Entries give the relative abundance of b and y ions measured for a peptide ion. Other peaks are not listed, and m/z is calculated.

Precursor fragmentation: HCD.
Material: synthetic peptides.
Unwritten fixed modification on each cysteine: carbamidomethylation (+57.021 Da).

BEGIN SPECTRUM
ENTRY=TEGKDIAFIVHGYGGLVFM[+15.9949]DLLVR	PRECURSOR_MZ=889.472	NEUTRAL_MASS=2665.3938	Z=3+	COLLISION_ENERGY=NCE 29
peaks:
1592.825; 24 [y14]
1455.766; 73 [y13]
1398.745; 39 [y12]
1235.682; 63 [y11]
1218.659; 22 [y22++]
1178.660; 22 [y10]
1126.101; 27 [y20++]
1074.583; 80 [b10]
1068.587; 45 [y19++]
1012.045; 55 [y18++]
1008.555; 41 [y8]
976.527; 55 [y17++]
975.515; 59 [b9]
909.486; 69 [y7]
862.430; 84 [b8]
829.930; 20 [b16++]
796.916; 100 [y14++]
773.388; 24 [b15++]
762.418; 33 [y6]
744.878; 18 [b14++]
716.367; 53 [b13++]
715.362; 45 [b7]
644.325; 57 [b6]
634.835; 67 [b12++]
615.382; 18 [y5]
606.325; 57 [b11++]
531.241; 59 [b5]
500.355; 69 [y4]
488.261; 20 [b9++]
455.247; 18 [y7++]
416.214; 18 [b4]
274.187; 29 [y2]
231.098; 82 [b2]
175.119; 71 [y1]
END SPECTRUM

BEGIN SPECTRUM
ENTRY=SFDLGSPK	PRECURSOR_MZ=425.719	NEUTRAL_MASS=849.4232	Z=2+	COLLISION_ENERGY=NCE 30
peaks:
763.398; 6 [y7]
616.330; 100 [y6]
501.303; 28 [y5]
388.219; 17 [y4]
382.203; 2 [y7++]
350.135; 15 [b3]
331.198; 8 [y3]
244.166; 57 [y2]
235.108; 18 [b2]
147.113; 5 [y1]
END SPECTRUM

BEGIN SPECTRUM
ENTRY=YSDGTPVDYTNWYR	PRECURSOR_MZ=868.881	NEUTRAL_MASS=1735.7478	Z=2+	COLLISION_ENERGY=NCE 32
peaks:
1486.660; 4 [y12]
1371.633; 5 [y11]
1314.611; 3 [y10]
1213.564; 100 [y9]
1116.511; 11 [y8]
1017.442; 32 [y7]
902.416; 30 [y6]
739.352; 12 [y5]
638.305; 6 [y4]
607.285; 9 [y9++]
423.151; 2 [b4]
366.130; 4 [b3]
338.182; 7 [y2]
251.103; 11 [b2]
175.119; 8 [y1]
END SPECTRUM

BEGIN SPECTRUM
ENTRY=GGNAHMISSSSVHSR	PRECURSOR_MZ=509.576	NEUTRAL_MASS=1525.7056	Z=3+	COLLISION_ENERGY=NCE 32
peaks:
1128.510; 2 [b12]
1090.531; 7 [y10]
1029.442; 7 [b11]
959.490; 17 [y9]
942.410; 2 [b10]
855.378; 8 [b9]
846.406; 43 [y8]
768.346; 14 [b8]
759.374; 26 [y7]
706.839; 2 [y13++]
681.314; 28 [b7]
672.342; 40 [y6]
649.817; 5 [y12++]
633.288; 1 [b13++]
614.299; 22 [y11++]
585.310; 50 [y5]
568.230; 34 [b6]
545.769; 6 [y10++]
498.278; 35 [y4]
480.249; 7 [y9++]
437.189; 21 [b5]
428.193; 1 [b9++]
423.707; 13 [y8++]
399.210; 100 [y3]
384.677; 6 [b8++]
380.191; 12 [y7++]
336.675; 18 [y6++]
300.130; 5 [b4]
293.159; 16 [y5++]
262.151; 34 [y2]
249.643; 12 [y4++]
229.093; 13 [b3]
200.109; 36 [y3++]
175.119; 13 [y1]
115.050; 5 [b2]
END SPECTRUM

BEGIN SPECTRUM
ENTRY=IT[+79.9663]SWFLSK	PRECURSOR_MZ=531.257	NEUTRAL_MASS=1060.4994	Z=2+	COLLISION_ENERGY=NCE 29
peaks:
948.423; 21 [y7]
767.409; 100 [y6]
680.377; 32 [y5]
568.217; 2 [b4]
494.297; 44 [y4]
382.137; 2 [b3]
347.229; 34 [y3]
295.105; 17 [b2]
234.145; 42 [y2]
147.113; 16 [y1]
END SPECTRUM

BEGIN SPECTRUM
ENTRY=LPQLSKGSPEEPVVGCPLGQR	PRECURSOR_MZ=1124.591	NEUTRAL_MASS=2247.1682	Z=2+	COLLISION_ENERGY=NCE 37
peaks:
1909.980; 6 [y18]
1796.896; 17 [y17]
1709.864; 12 [y16]
1581.769; 59 [y15]
1524.748; 21 [y14]
1437.715; 81 [y13]
1340.663; 8 [y12]
1211.620; 23 [y11]
1166.605; 3 [b11]
1082.578; 100 [y10]
1068.049; 6 [y20++]
985.525; 5 [y9]
898.952; 3 [y17++]
886.456; 19 [y8]
855.436; 5 [y16++]
811.467; 14 [b8]
787.388; 44 [y7]
730.366; 8 [y6]
724.435; 11 [b7]
667.414; 9 [b6]
570.336; 33 [y5]
539.319; 10 [b5]
473.283; 6 [y4]
452.287; 27 [b4]
360.199; 12 [y3]
339.203; 87 [b3]
303.178; 4 [y2]
211.144; 18 [b2]
175.119; 23 [y1]
END SPECTRUM

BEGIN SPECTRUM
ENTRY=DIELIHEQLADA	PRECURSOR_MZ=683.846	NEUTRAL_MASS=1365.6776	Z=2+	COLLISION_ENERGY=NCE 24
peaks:
1162.610; 100 [b10]
1138.574; 30 [y10]
1091.573; 89 [b9]
1009.531; 24 [y9]
978.489; 88 [b8]
896.447; 15 [y8]
639.322; 38 [b11++]
584.329; 15 [b5]
581.809; 21 [b10++]
546.290; 50 [b9++]
489.748; 34 [b8++]
471.245; 22 [b4]
358.161; 43 [b3]
276.119; 31 [y3]
229.118; 70 [b2]
205.082; 91 [y2]
END SPECTRUM